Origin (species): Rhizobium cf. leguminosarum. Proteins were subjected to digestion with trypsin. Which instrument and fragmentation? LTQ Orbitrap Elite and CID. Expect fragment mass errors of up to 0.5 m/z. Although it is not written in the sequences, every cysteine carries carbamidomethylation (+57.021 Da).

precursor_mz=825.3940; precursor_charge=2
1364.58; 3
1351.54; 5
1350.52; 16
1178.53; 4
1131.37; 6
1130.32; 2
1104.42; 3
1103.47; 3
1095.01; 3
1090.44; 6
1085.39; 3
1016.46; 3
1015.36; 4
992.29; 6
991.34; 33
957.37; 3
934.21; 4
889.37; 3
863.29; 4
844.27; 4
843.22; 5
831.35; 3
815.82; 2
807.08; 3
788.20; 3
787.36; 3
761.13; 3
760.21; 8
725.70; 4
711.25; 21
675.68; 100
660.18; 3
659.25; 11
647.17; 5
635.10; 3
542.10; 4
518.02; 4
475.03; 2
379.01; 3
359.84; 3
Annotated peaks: 379.01 is b4-H2O; 542.10 is b5-H2O; 635.10 is y5; 659.25 is b6; 660.18 is b6 isotope; 675.68 is y12^2; 711.25 is y13^2; 787.36 is b8; 863.29 is y7; 991.34 is y9; 992.29 is y9 isotope; 1015.36 is b10; 1090.44 is y10; 1130.32 is b11; 1350.52 is y12; 1351.54 is y12 isotope
Peptide call: DLAPYVGADLDVMDR, 99%
PTMs: none
Backbone bonds with an ion: 7 of 14
Observed mass: 1648.773 Da